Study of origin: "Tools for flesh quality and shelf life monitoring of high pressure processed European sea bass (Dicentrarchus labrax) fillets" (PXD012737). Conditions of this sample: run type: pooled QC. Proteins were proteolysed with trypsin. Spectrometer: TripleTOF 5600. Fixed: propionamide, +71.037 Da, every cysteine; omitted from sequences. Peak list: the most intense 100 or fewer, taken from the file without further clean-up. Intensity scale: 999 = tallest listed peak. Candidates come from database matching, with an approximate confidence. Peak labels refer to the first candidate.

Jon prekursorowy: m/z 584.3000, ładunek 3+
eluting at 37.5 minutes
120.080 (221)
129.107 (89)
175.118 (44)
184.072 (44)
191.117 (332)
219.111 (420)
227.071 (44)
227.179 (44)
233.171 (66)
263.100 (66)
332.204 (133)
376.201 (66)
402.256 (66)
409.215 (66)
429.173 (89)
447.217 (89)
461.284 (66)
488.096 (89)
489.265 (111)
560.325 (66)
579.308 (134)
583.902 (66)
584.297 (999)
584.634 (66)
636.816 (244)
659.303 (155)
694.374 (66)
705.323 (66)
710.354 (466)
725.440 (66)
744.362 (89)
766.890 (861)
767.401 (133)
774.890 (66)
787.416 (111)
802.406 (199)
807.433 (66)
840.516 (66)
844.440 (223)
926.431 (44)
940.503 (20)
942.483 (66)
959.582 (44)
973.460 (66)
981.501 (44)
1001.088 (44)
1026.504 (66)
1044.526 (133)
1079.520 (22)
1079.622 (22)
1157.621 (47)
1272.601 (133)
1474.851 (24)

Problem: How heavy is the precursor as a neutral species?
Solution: The expression (m/z − 1.00728) × 3 evaluates to 1749.878 Da.

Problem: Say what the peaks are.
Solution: y1 +R (175.118); y3 +SF (409.215); y5 +SY (659.303); y6 +K (787.416); y7 +G (844.440); y8 +E (973.460); y9 +A (1044.526); y10++ +L (579.308); y11 +D (1272.601); y11++ (636.816); y12++ +F (710.354); y13++ +L (766.890); y14++ +A (802.406); b2 +FA (219.111); y9-H2O (1026.504); a2 (191.117); precursor+++ (584.297); internal-FD (263.100); imm F (120.080); precursor+++ isotope (584.634)

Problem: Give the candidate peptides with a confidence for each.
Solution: FALFDLAEGKSYSFR
Conf.: 0.99
Runners-up: n/a